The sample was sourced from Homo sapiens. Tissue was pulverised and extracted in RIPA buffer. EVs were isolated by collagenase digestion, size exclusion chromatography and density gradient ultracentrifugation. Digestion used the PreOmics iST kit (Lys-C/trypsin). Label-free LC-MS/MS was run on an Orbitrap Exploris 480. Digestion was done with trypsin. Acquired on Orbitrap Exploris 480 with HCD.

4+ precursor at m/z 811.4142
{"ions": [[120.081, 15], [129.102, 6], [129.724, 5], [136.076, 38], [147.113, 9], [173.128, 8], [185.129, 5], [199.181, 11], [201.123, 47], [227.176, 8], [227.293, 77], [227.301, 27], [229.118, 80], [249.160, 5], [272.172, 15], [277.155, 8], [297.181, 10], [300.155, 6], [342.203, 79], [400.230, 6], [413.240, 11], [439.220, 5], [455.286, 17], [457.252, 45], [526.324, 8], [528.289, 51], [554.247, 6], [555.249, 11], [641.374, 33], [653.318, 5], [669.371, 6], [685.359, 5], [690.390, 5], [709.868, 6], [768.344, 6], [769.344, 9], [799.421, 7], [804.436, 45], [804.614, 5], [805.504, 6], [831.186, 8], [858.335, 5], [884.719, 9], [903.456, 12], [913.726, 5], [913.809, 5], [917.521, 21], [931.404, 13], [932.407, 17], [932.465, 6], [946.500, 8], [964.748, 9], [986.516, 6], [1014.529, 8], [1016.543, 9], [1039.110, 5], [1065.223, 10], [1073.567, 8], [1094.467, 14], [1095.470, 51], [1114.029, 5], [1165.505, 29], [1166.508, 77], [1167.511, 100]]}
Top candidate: KNEPLASYLGYTVNSATASSGDVLYIAGQPR
Confidence: 90%
Next best: none
Modifications: none
Molecular formula: C143H224N38O48
Calculated mass: 3241.6255 Da
Precursor error: +0.7 ppm
Cleavages seen: 11 of 30
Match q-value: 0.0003
From protein: Integrin alpha-1 (ITGA1, P56199)
Organism: Homo sapiens
Neutral mass: 3241.628 Da
Stretches of unproven order: K1-Y8, Y11-D22, P30-R31
Annotated peaks:
y2 272.172
y3 400.230
y4 457.252
y5 528.289
y6 641.374
y7 804.436
y8 917.521
b8 903.456
b9 1016.543
b10 1073.567
b22++ 1114.029
b13-H2O++ 709.868
b18-NH3++ 932.465
immonium Y 136.076